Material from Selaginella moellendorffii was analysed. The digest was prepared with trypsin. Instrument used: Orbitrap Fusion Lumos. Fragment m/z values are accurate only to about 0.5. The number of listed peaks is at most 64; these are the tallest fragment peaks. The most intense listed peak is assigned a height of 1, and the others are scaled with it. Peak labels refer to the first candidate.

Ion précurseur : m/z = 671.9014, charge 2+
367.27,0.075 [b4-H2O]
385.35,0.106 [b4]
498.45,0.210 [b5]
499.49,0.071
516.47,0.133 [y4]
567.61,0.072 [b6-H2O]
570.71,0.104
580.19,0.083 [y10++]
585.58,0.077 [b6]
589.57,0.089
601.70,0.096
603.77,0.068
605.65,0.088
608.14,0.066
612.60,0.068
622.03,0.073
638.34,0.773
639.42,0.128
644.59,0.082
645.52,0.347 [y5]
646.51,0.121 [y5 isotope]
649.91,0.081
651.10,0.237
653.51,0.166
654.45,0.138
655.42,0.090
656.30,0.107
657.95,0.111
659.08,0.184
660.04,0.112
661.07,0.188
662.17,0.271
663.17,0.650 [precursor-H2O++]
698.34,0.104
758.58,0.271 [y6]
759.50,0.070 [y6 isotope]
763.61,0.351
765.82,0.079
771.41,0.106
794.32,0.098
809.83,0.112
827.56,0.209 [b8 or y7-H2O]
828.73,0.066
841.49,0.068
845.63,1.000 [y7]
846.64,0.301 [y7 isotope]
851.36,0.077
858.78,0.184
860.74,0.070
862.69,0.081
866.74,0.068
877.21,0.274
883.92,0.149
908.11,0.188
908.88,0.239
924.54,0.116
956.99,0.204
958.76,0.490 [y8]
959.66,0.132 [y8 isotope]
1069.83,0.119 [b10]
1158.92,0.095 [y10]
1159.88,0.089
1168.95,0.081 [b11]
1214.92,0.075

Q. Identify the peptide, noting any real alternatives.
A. LASLISIEEIVR, 0.99

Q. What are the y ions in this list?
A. y4, y5, y6, y7, y8 and y10.